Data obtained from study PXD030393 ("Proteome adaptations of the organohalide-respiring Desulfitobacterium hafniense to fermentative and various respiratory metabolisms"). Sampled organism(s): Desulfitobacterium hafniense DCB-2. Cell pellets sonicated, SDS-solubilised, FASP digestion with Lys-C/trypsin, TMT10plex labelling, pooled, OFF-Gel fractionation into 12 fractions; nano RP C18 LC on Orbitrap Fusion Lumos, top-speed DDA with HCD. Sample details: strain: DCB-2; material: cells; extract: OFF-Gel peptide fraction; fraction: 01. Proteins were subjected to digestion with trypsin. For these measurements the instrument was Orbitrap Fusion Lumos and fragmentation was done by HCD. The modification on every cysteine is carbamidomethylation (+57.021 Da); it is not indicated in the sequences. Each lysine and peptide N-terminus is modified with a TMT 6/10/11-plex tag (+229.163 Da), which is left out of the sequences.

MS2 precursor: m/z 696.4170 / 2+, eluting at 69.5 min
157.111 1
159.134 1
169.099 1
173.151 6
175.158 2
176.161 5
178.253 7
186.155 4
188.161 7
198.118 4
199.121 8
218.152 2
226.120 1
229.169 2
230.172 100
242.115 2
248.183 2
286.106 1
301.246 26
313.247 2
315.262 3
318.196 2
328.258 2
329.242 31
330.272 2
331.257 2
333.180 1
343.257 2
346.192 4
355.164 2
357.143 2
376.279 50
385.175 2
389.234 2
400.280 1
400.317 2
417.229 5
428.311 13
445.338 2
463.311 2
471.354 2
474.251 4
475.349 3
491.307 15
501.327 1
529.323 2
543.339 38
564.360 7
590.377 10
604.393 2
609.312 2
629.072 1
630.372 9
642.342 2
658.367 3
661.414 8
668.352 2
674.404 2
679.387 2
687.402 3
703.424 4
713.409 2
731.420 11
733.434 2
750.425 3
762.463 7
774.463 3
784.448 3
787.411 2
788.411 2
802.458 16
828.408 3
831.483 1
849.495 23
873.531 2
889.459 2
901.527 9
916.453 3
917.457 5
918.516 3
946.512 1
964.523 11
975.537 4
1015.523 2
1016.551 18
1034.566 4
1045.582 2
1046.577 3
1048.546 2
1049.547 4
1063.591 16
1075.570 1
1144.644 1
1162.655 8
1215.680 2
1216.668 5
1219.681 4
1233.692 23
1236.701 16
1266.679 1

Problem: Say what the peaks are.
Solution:
y1 +K	376.279
y2 +D	491.307
y3 +V	590.377
y4 +A	661.414
y5 +T	762.463
y6 +S	849.495
y7 +D	964.523
y8 +V	1063.591
b1 +V	329.242
b2 +V	428.311
b3 +D	543.339
b4 +S	630.372
b5 +T	731.420
b6 +A	802.458
b7 +V	901.527
b8 +D	1016.551
y6-H2O	831.483
y7-H2O	946.512
y7-NH3²⁺	474.251
y8-H2O	1045.582
b5-H2O	713.409
b6-H2O	784.448
a1	301.246
a2	400.317
a5	703.424
a6	774.463
a7	873.531
whole tag	230.172

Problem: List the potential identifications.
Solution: VVDSTAVDK (0.99)

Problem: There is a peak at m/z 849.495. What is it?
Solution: The peak at m/z 849.495 belongs to y6, i.e. the last 6 residues (STAVDK), charge 1+.